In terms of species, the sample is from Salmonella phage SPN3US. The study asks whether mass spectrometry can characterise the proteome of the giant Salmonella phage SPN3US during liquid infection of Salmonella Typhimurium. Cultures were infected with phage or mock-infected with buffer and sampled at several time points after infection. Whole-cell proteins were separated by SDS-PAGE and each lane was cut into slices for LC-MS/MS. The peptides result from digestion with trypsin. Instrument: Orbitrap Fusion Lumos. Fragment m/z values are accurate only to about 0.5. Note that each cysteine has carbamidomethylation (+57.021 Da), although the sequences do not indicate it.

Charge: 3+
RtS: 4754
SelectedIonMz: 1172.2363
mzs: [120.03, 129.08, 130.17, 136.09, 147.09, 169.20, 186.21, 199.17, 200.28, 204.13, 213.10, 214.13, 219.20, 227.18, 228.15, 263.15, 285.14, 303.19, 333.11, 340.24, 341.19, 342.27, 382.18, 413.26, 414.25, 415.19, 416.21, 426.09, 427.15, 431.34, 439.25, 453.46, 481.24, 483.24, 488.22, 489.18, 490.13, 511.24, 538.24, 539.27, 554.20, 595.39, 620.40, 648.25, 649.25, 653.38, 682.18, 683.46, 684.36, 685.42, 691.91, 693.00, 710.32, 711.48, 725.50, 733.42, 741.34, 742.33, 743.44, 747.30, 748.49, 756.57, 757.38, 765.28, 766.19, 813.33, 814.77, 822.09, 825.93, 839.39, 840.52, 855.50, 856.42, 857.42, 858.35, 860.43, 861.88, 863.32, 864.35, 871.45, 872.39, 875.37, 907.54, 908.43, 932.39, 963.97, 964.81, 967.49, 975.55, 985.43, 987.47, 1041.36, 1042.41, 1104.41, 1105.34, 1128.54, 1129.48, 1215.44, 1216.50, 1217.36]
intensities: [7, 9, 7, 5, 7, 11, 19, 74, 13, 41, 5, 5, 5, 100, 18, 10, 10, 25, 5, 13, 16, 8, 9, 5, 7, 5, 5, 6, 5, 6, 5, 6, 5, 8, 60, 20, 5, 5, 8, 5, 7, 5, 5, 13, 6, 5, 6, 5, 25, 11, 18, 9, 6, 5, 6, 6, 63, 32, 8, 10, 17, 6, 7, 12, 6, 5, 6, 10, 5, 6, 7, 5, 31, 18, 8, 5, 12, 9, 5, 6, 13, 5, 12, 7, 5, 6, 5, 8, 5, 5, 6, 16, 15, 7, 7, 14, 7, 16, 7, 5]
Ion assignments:
147.09 y_1
204.13 y_2
303.19 y_3
431.34 y_4
488.22 y_5
684.36 y_7
741.34 y_8
856.42 y_9
1128.54 y_12
227.18 b_2
340.24 b_3
987.47 b_9
861.88 b_16++
129.08 y_1-H2O
285.14 y_3-H2O
413.26 y_4-H2O
414.25 y_4-NH3
839.39 y_9-NH3
967.49 y_10-NH3
199.17 a_2
1041.36 y_11 or b_19++
1215.44 y_13 or y_24++
120.03 imm. F
136.09 imm. Y
489.18 y_5 isotope
685.42 y_7 isotope
742.33 y_8 isotope
857.42 y_9 isotope
1129.48 y_12 isotope
Proposed sequence: LILPDQGLHVDGGQYDM(ox)VNAFSSGQN(deam)GPVGQVGK
Match probability: 0.90
Other possibilities: n/a
Chemical formula: C152H236N42O52S; Calculated mass: 3513.6834 Da; Error: +1.0 ppm; Matched intensity: 55%; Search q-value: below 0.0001; Source protein: Putative virion structural protein 24 (SPN3US_0255, G5DEZ8); Position in protein: 7-40; Taxon: Salmonella phage; Neutral mass: 3513.687 Da; Order taken from the database: P4-H9, V10-D16, M17-S22, S23-Q25, P28-V29